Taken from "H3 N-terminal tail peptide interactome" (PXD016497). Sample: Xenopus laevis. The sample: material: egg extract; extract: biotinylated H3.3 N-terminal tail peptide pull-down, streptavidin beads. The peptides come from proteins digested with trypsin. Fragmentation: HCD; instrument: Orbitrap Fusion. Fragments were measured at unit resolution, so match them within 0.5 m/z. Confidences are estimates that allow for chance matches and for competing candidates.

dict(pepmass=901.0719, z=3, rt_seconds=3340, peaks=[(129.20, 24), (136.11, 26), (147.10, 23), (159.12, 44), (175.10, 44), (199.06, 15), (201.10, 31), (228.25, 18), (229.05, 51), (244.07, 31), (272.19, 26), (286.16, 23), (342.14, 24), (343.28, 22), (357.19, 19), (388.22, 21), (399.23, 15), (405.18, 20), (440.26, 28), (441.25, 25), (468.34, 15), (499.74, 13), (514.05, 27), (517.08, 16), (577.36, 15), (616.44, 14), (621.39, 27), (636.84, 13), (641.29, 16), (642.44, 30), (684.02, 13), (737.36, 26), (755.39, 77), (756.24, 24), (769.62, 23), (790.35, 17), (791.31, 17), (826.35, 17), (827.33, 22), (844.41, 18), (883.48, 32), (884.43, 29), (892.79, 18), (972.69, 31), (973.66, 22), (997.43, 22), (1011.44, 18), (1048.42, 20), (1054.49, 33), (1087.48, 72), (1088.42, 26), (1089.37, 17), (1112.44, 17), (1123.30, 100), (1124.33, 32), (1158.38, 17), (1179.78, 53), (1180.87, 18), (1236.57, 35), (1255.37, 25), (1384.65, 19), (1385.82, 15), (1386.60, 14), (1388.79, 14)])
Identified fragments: {"y2": 272.19, "y4": 440.26, "y6": 641.29, "y7": 755.39, "y8": 826.35, "y9": 883.48, "y10": 997.43, "y11": 1054.49, "y14": 1384.65, "b8": 790.35, "b24(2+)": 1179.78, "y7-H2O": 737.36, "y14-H2O(2+)": 684.02, "b3-H2O": 244.07, "a2": 147.10, "y1 or b2": 175.10, "W immonium": 159.12, "y7 13C": 756.24, "y14 13C": 1385.82}
ID: SSSGWGEVGQNEVGSWGNGANSNPAPR
Reliability: 99%
Modified residues: none
Elemental formula: C112H165N37O42
Theoretical neutral mass: 2700.1913 Da
Precursor error: +1.0 ppm
Intensity explained: 34%
Bonds covered: 11 of 26
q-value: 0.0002
From protein: Trinucleotide repeat-containing gene 6B protein isoform X1 (tnrc6b.S, A0A8J1KJS1)